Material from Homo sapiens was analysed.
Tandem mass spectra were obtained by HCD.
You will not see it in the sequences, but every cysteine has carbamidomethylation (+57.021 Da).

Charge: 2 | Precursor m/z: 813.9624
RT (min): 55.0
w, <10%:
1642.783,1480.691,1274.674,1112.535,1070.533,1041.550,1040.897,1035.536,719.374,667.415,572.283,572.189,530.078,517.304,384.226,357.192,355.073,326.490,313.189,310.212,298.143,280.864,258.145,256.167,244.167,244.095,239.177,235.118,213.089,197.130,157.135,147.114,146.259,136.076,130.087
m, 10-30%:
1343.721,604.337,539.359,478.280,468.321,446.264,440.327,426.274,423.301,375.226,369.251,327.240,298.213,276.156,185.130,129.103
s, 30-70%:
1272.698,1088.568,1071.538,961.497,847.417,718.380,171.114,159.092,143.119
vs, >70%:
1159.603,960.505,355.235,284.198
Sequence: AVLALAQIENSAAVEK (0.99)
Modifications: none
Precursor mass error: +7.0 ppm
Explained intensity: 80%
Bond coverage: 14 of 15
Precursor neutral mass: 1625.910 Da
Order not shown by the fragments: A1-V2
Assignments:
mz,ion
147.114,y1 +K
276.156,y2 +E
375.226,y3 +V
446.264,y4 +A
517.304,y5 +A
604.337,y6 +S
718.380,y7 +N
847.417,y8 +E
960.505,y9 +I
1088.568,y10 +Q
1159.603,y11 +A
1272.698,y12 +L
1343.721,y13 +A
171.114,b2 +AV
284.198,b3 +L
355.235,b4 +A
468.321,b5 +L
539.359,b6 +A
667.415,b7 +Q
129.103,y1-H2O
130.087,y1-NH3
258.145,y2-H2O
1071.538,y10-NH3
143.119,a2
327.240,a4
440.327,a5
157.135,LA-CO internal
185.130,LA internal
244.095,EN internal
256.167,ALA internal
298.213,LAL internal
313.189,LAQ internal
369.251,LALA internal
384.226,ALAQ internal
426.274,LAQI internal